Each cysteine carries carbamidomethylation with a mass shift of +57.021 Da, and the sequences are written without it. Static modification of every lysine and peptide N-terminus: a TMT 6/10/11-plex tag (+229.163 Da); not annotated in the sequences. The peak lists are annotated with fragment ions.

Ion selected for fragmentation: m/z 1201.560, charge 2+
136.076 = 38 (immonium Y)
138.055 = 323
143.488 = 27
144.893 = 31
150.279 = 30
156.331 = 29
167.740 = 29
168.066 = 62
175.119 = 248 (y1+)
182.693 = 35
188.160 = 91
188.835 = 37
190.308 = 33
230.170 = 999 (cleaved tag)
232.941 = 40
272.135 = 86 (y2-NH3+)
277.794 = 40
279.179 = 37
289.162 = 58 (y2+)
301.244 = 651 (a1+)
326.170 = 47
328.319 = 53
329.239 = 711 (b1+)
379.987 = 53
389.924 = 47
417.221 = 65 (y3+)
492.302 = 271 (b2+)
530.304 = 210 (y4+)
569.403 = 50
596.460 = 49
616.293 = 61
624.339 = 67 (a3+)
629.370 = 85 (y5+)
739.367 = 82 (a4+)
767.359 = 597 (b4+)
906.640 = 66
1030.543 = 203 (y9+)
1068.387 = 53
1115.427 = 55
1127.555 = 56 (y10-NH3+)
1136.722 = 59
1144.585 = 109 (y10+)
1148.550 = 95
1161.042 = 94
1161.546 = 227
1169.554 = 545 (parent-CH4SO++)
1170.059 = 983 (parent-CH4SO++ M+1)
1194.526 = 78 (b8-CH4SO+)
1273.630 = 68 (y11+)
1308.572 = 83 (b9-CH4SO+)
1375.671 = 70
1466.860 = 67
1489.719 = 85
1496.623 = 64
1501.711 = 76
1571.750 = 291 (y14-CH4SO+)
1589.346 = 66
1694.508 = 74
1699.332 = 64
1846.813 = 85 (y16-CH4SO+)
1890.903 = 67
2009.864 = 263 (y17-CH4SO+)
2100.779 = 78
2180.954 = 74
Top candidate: VYCDM[Oxidation]NTENGGWTVIQNR (high, 99%)
Mods: oxidation on M5 | Molecular formula: C98[13C]4H157N28[15N]O34S2 | Theoretical neutral mass: 2401.0994 Da | Organism: Homo sapiens | Measured neutral mass: 2401.105 Da | Order taken from the database: C3-D4, M5-T7, G10-T13

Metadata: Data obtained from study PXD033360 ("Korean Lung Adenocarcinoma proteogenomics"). organism=Homo sapiens. The sample: material: lung tissue; clinical group: never-smoker lung adenocarcinoma without EGFR or ALK alteration; extract: tryptic peptides, high-pH reversed-phase fraction, global proteome; fraction: 11. Proteolysis: trypsin. Recorded with HCD fragmentation (instrument: Q Exactive).